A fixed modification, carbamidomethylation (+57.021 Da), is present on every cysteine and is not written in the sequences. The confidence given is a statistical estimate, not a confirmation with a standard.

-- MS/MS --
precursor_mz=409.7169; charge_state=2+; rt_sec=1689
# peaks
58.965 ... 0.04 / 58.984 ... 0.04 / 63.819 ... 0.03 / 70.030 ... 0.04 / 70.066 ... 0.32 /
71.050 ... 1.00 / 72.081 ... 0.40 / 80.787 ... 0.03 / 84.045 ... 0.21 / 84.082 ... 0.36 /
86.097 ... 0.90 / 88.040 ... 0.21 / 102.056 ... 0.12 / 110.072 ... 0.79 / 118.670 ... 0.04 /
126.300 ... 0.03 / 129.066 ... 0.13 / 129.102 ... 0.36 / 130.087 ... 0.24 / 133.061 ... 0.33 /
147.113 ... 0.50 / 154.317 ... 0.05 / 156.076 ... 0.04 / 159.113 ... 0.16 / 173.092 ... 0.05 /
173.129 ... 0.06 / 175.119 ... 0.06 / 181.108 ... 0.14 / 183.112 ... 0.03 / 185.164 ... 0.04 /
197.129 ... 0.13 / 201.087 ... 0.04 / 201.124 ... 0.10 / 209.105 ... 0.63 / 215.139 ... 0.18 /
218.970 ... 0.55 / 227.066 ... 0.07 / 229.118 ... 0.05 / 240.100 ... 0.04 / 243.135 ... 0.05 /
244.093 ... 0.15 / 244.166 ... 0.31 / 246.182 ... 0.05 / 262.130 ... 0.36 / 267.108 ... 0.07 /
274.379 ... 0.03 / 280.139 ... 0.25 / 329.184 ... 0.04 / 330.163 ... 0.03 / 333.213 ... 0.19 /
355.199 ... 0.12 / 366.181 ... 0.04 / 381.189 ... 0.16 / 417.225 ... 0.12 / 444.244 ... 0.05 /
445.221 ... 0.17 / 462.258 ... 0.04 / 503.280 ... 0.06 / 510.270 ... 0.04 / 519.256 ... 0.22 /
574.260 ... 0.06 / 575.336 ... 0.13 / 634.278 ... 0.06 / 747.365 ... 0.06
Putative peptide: DQLESVK
Reliability: almost certain, 98%
Not ruled out: nothing close
Molecular formula: C34H59N9O14
Monoisotopic mass: 817.4181 Da
Mass error: +1.3 ppm
Bonds covered: 5 of 6
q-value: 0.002
Identified fragments: 86.097 (imm. L/I), 147.113 (y1), 72.081 (imm. V), 84.082 (imm. K-NH3), 129.102 (y1-H2O), 130.087 (y1-NH3), 88.040 (a1), 84.045 (imm. E-H2O), 333.213 (y3), 244.093 (b2), 575.336 (y5), 102.056 (imm. E), 227.066 (b2-NH3), 246.182 (y2), 444.244 (y4-H2O), 462.258 (y4), 329.184 (a3), 330.163 (int. LES)

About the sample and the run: Material from Drosophila melanogaster was analysed. The peptides result from digestion with trypsin. Peptides were fragmented with HCD and the spectra were recorded on Q Exactive HF.